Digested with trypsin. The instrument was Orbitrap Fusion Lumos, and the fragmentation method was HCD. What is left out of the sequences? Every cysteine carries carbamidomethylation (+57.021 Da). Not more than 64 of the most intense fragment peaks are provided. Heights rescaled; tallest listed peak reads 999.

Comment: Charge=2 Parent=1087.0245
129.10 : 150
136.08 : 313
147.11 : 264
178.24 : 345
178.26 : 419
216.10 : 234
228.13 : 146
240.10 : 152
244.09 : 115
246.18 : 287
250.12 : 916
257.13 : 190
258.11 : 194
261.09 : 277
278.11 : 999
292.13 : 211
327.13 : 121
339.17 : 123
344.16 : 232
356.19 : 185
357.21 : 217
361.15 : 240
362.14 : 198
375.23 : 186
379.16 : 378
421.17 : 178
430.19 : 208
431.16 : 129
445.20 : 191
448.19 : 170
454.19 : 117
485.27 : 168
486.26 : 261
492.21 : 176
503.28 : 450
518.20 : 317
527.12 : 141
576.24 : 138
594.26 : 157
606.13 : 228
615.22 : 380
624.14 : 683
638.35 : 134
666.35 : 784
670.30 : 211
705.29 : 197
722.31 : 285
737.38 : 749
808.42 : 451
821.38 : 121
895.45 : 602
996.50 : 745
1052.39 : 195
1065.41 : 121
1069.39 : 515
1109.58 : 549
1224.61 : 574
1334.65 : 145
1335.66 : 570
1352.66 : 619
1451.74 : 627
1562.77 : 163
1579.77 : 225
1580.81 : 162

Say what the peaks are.
y1+ +K = 147.11 | y2+ +V = 246.18 | y3+ +E = 375.23 | y4+ +Q = 503.28 | y5+ +Y = 666.35 | y6+ +A = 737.38 | y7+ +A = 808.42 | y8+ +S = 895.45 | y9+ +T = 996.50 | y10+ +L = 1109.58 | y11+ +D = 1224.61 | y12+ +Q = 1352.66 | y13+ +V = 1451.74 | b2+ +NY = 278.11 | b3+ +T = 379.16 | b5+ +SQ = 594.26 | b6+ +Q = 722.31 | b7+ +V = 821.38 | y1-H2O+ = 129.10 | y3-H2O+ = 357.21 | y4-H2O+ = 485.27 | y4-NH3+ = 486.26 | y12-H2O+ = 1334.65 | y12-NH3+ = 1335.66 | y14-NH3+ = 1562.77 | b2-NH3+ = 261.09 | b3-H2O+ = 361.15 | b3-NH3+ = 362.14 | b4-H2O+ = 448.19 | b5-H2O+ = 576.24 | b6-NH3+ = 705.29 | a2+ = 250.12 | internal-SQ = 216.10 | internal-QV = 228.13 | internal-QE-H2O = 240.10 | internal-QD = 244.09 | internal-QQ = 257.13 | internal-QE = 258.11 | internal-YQ = 292.13 | internal-SQQ = 344.16 | internal-QQV = 356.19 | internal-YQE = 421.17 | internal-TSQQ = 445.20 | internal-AYQE = 492.21 | imm Y = 136.08

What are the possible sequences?
NYTSQQVQDLTSAAYQEVK
Certainty: almost certain

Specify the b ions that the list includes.
b2, b3, b5, b6 and b7.